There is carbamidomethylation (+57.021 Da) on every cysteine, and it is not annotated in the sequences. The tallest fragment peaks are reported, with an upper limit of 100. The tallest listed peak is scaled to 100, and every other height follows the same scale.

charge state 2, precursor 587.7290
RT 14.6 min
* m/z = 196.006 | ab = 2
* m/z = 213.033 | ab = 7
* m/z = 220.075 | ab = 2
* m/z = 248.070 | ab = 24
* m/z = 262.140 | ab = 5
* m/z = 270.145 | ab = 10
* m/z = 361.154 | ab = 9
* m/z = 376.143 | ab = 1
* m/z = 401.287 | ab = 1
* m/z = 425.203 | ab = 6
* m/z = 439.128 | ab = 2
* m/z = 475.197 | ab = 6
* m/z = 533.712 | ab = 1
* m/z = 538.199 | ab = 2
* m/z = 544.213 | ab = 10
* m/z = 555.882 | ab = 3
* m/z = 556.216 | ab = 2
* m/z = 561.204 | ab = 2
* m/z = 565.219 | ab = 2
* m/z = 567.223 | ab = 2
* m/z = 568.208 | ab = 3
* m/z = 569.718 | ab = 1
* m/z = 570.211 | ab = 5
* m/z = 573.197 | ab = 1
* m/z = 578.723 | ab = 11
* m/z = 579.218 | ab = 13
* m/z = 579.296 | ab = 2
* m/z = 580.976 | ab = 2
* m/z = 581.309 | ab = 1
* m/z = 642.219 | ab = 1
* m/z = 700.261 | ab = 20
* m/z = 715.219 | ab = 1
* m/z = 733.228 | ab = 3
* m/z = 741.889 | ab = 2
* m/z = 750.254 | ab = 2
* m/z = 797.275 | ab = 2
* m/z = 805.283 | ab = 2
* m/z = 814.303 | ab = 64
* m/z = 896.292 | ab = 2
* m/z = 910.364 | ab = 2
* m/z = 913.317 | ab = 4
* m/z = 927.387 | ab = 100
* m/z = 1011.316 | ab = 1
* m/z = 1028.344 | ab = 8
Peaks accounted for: 262.140 [y(2) +DK]; 425.203 [y(3) +Y]; 700.261 [y(5) +DC]; 814.303 [y(6) +N]; 927.387 [y(7) +L]; 544.213 [y(8)++ +C]; 248.070 [b(2) +SC]; 361.154 [b(3) +L]; 475.197 [b(4) +N]; 750.254 [b(6) +DC]; 913.317 [b(7) +Y]; 1028.344 [b(8) +D]; 567.223 [y(4)-H2O]; 568.208 [y(4)-NH3]; 797.275 [y(6)-NH3]; 910.364 [y(7)-NH3]; 573.197 [b(5)-NH3]; 733.228 [b(6)-NH3]; 896.292 [b(7)-NH3]; 1011.316 [b(8)-NH3]; 220.075 [a(2)]; 578.723 [precursor-H2O++]; 579.218 [precursor-NH3++]; 439.128 [internal-DCY]
Match: SCLNDCYDK, 0.99
Mods: only the fixed ones | Backbone bonds with an ion: 7 of 8 | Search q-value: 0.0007 | Stretches of unproven order: D5-C6

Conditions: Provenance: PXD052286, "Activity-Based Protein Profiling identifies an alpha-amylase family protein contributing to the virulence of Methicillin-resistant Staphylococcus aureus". The origin of the sample is Staphylococcus aureus. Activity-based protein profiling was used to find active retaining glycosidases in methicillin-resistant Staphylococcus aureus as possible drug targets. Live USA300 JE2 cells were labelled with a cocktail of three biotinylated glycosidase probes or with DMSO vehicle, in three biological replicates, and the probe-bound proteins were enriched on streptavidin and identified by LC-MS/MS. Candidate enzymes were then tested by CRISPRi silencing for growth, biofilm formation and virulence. Recorded for this sample: strain: USA300 JE2; material: cells; medium: tryptic soy agar with 100 mM MgCl2; time: 24 h growth; extract: streptavidin enrichment of probe-labelled proteins. The proteins underwent trypsin digestion. Acquisition details: instrument LTQ Orbitrap, fragmentation CID.